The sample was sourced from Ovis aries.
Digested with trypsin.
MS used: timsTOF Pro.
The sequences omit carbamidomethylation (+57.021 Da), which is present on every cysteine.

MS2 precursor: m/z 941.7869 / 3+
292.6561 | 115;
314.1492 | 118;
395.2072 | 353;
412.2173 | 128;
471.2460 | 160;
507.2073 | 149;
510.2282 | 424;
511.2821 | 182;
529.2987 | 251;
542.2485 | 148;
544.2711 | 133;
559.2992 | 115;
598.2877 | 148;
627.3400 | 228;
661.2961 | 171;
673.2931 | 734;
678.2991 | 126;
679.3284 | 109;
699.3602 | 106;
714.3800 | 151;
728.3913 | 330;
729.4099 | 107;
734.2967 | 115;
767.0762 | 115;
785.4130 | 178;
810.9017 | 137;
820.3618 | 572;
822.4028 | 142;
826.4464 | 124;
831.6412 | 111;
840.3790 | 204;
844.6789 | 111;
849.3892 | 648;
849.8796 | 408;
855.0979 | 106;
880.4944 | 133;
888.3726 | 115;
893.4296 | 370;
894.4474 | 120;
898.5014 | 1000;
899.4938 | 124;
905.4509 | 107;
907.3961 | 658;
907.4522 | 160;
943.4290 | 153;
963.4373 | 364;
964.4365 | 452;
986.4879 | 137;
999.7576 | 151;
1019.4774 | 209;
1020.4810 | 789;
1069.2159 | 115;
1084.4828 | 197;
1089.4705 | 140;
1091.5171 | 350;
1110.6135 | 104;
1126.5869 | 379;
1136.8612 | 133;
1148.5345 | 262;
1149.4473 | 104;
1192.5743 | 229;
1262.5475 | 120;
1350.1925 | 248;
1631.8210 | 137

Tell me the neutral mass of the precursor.
Using (m/z − 1.00728) × 3, the mass is 2822.339 Da.

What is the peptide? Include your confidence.
#1 AISTGVQAGIPMPCFTTALSFYDGYR: 0.99

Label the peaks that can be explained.
898.5014 = b10 | 1020.4810 = y8 | 673.2931 = y5 | 907.3961 = y7 | 849.3892 = y14++ | 820.3618 = y6 | 510.2282 = y4 | 1126.5869 = b12 | 963.4373 = y16++ | 395.2072 = y3 | 1091.5171 = y9 | 728.3913 = b8 | 529.2987 = b6 | 1192.5743 = y10 | 840.3790 = y14-H2O++ | 511.2821 = b6-H2O | 785.4130 = b9 | 1631.8210 = b16 | 880.4944 = b10-H2O | 412.2173 = b5-H2O | 734.2967 = internal PMPCFT

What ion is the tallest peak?
The peak at m/z 898.5014 belongs to b10, i.e. the first 10 residues (AISTGVQAGI), charge 1+.

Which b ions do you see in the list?
b6, b8, b9, b10, b12 and b16.

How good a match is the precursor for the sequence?
The calculated m/z is 941.7875, so the error is -0.7 ppm.

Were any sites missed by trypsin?
No, none.